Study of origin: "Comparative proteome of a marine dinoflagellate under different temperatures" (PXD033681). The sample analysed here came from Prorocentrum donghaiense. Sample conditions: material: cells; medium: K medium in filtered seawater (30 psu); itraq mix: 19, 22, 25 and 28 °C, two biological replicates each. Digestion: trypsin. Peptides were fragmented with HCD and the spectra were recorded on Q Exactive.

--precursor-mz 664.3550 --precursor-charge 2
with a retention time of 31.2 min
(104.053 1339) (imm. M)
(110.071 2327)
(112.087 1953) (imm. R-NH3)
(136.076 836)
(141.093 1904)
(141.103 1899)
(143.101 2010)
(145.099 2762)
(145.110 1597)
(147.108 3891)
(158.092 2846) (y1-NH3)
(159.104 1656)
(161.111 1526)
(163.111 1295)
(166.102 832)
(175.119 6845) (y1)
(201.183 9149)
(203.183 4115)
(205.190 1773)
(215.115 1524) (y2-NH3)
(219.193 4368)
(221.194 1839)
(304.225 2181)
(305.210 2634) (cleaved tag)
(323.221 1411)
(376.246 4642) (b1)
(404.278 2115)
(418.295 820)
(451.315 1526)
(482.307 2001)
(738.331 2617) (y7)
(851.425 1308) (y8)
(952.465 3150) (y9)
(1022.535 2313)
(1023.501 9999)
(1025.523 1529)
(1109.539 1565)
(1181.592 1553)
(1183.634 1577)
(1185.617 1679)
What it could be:
- [iTRAQ8plex]-ATLGNFGMGR: 90%
Formula: C50[13C]7H94N17[15N]O16S
Mass error: -5.0 ppm
Share of listed intensity explained: 28%
Backbone bonds with an ion: 4 of 9
Measured neutral mass: 1326.695 Da
Residues whose order the peaks leave open: G4-G9